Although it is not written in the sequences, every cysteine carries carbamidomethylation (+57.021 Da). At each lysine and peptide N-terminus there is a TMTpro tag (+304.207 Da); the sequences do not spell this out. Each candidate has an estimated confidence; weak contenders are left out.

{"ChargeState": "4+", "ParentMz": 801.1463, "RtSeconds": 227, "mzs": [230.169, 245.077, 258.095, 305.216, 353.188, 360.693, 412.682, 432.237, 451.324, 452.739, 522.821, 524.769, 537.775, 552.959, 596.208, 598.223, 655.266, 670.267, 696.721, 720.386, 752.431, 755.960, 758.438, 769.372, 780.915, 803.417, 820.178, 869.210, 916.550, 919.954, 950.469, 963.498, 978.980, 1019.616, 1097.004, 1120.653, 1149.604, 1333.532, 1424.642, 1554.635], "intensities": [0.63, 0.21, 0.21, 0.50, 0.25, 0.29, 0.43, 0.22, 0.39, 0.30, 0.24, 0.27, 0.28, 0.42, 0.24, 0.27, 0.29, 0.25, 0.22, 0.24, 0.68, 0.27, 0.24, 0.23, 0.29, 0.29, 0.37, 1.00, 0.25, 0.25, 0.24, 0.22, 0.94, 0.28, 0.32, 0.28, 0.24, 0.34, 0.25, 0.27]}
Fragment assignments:
  451.324 y1
  720.386 b4
  950.469 b6
  803.417 b5-18
  305.216 whole tag
Top candidate: SQEATEAAPSCVGDM(+15.99)ADTPRDAGLK
Reliability: 0.60
Other candidates: other, probability 0.40
Measured neutral mass: 3200.556 Da

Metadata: The analysed material came from Homo sapiens. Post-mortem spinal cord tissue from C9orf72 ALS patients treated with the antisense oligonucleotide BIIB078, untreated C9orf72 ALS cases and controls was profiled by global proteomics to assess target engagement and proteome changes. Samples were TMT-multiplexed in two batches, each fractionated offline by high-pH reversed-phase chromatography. The sample: run type: fraction series; material: spinal cord tissue; extract: high-pH reversed-phase peptide fraction; fraction: 43. The enzyme used for digestion was trypsin. Instrument: Orbitrap Astral; fragmentation: HCD.